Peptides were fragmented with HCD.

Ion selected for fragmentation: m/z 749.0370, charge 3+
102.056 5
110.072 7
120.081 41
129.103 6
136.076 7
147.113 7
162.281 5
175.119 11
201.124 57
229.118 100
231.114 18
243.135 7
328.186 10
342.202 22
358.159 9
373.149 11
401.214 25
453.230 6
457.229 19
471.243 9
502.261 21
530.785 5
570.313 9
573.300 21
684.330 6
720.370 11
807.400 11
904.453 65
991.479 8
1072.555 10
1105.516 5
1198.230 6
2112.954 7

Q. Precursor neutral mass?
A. 2244.089 Da. Working: subtract the proton mass 1.00728 from the m/z, then multiply by 3.

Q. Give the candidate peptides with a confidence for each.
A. VEVEILDLNDNSPSFATPER
Confidence in the match: 0.99

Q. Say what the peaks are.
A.
229.118: b2
904.453: y8
201.124: a2
120.081: Imm-F
401.214: y3
342.202: int(VEI)
573.300: y5
502.261: y4
457.229: b4
720.370: y6
807.400: y7
175.119: y1
328.186: b3
358.159: int(EVE)
471.243: int(EVEI)
570.313: b5
991.479: y9
243.135: int(EI)
102.056: Imm-E